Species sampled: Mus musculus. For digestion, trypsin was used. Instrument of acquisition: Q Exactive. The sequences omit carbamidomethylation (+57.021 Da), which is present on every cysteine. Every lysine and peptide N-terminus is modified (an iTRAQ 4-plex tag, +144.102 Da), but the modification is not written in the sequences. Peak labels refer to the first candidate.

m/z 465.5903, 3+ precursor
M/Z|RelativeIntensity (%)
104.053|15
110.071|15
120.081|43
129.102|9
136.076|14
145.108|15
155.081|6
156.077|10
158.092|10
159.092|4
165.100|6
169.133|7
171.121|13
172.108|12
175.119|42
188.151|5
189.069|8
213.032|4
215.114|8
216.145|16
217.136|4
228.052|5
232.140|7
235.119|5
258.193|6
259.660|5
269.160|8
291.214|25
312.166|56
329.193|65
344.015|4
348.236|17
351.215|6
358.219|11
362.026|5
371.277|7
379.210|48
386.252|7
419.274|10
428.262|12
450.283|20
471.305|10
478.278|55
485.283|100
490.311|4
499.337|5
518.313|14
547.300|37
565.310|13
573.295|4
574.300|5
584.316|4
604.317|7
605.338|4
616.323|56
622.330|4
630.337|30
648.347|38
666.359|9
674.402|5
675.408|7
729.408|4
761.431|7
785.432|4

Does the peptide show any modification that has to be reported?
No modification to report.

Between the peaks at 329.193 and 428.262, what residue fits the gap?
Gap of 99.069 observed, consistent with residue mass 99.068 for valine (V).

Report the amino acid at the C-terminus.
R = arginine.

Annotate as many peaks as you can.
y1 = 175.119; y2 = 232.140; y3 = 329.193; y3 2+ = 165.100; y4 = 428.262; y5 = 485.283; y6 = 616.323; y7 = 729.408; b1 = 216.145; b2 = 379.210; b3 = 478.278; b4 = 565.310; b5 = 666.359; y1-NH3 = 158.092; y2-NH3 = 215.114; y3-NH3 = 312.166; b4-H2O = 547.300; b5-H2O = 648.347; b6-H2O = 761.431; a1 = 188.151; a2 = 351.215; a3 = 450.283; int PG = 155.081; int MG = 189.069; imm. M = 104.053; imm. Y = 136.076; intact tag = 145.108

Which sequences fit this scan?
AYVSTLMGVPGR
Est. probability: 99%

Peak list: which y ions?
y1, y2, y3, y4, y5, y6 and y7.

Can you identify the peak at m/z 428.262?
m/z 428.262 corresponds to y4, i.e. the last 4 residues (VPGR), charge 1+.

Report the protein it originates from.
Eukaryotic translation initiation factor 3 subunit F (Eif3f, Q9DCH4), residues 219 to 230.